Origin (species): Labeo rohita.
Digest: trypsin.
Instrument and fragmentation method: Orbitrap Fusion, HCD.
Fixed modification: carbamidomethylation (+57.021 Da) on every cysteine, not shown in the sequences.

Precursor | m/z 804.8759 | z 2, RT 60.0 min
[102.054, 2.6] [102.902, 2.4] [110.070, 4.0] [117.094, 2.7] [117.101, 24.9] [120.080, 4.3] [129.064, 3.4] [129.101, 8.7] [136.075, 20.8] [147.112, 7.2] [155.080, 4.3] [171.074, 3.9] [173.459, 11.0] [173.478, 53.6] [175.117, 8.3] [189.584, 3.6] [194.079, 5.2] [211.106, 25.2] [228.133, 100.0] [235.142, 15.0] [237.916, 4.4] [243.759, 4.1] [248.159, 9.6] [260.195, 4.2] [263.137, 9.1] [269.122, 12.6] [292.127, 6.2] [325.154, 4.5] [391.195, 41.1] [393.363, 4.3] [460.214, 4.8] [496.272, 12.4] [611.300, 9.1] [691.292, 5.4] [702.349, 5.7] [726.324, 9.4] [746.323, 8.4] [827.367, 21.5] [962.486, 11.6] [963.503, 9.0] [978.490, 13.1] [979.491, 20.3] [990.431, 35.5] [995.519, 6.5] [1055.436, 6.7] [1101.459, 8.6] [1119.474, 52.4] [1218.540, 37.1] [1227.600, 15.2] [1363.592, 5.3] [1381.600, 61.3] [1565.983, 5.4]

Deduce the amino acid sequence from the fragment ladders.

The 2+ precursor at m/z 804.8759 corresponds to a neutral mass of 1607.737 Da.

y series read C-terminus first; origin at water plus a proton (19.018):
y1 147.112: +128.094 = K
y2 248.159: +101.047 = T
y4 496.272: +248.113 = a mass that would fit F + T
y5 611.300: +115.028 = D
y6 726.324: +115.024 = D
y7 827.367: +101.043 = T
y8 990.431: +163.064 = Y
y9 1119.474: +129.043 = E
y10 1218.540: +99.066 = V
y11 1381.600: +163.060 = Y
What remains between the final y ion and the whole peptide (MH+)? 227.14 = a mass that would fit A + R, or K + V, or L/I + N, or Q + V

b ladder as read from the N-terminus, with a proton (1.007) as the base:
b2 228.133: +227.126 = a mass that would fit A + R, or L/I + N, or Q + V
b3 391.195: +163.062 = Y

Putting the steps together: [227.126 Da]YVEYTDD[248.113 Da]TK. This is not a full sequence.

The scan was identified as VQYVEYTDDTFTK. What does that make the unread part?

VQ accounts for the 227.126 gap (calc. 227.127).
TF accounts for the 248.113 gap (calc. 248.116).
Calculated mass 1607.736 Da; observed 1607.737 Da.

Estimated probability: 0.99
Fragment matches:
228.133: b2
1381.600: y11
1119.474: y9
391.195: b3
1218.540: y10
990.431: y8
211.106: b2-NH3
827.367: y7
136.075: immonium Y
235.142: internal YV-CO
496.272: y4
248.159: y2
726.324: y6
263.137: internal YV
611.300: y5
129.101: y1-H2O
1101.459: y9-H2O
746.323: y12-H2O²⁺
147.112: y1
292.127: internal QY
1363.592: y11-H2O
120.080: immonium F
102.054: immonium E